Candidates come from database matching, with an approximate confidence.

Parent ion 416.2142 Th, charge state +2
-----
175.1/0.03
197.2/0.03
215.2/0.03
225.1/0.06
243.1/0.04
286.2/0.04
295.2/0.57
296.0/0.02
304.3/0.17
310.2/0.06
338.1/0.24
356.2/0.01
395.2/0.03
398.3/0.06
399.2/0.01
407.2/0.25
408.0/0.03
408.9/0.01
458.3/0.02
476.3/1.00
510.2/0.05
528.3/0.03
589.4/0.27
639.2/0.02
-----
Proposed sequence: EIIGDER (0.50); alternatively EILGDER (0.50)
Peak assignments for the first candidate: y1 = 175.1, a2 = 215.2, b2-H2O = 225.1, b2 = 243.1, y5++ = 295.2, y2 = 304.3, b4-H2O = 395.2, parent-H2O++ = 407.2, y4-H2O = 458.3, y4 = 476.3, b5-H2O = 510.2, b5 = 528.3, y5 = 589.4

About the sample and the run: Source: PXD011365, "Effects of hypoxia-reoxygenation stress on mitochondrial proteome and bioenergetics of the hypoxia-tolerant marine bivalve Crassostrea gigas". Species: Magallana gigas. Experimental condition: material: gill mitochondria. Peptides were produced with trypsin as the protease. Fragmentation mode: CID. Low-resolution MS/MS; allow 0.5 m/z on fragment masses.